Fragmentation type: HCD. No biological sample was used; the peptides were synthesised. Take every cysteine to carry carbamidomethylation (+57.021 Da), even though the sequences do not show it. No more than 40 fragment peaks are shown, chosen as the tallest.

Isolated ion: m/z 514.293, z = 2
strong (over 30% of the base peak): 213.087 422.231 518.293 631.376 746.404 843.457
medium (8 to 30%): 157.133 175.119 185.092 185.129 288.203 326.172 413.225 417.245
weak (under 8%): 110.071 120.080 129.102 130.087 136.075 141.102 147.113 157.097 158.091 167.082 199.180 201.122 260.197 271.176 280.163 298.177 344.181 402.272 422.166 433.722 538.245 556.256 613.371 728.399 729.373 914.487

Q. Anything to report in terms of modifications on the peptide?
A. No reportable modification.

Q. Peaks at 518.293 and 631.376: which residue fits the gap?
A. The two peaks differ by 113.083; this matches leucine or isoleucine (L/I), residue mass 113.084.

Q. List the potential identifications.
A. LAPDLTELR - 99%

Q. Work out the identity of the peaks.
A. y_6 746.404, y_5 631.376, y_7 2+ 422.231, internal PD 213.087, y_7 843.457, y_4 518.293, a_2 157.133, y_2 288.203, internal PD-CO 185.092, y_1 175.119, y_3 417.245, b_2 185.129, internal PDL 326.172, y_7-H2O 2+ 413.225, y_6-NH3 729.373, y_6-H2O 728.399, y_8 914.487, y_2-NH3 271.176, y_1-NH3 158.091, internal LTE 344.181, y_5-H2O 613.371

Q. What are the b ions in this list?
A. b2.

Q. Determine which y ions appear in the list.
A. y1, y2, y3, y4, y5, y6, y7 and y8.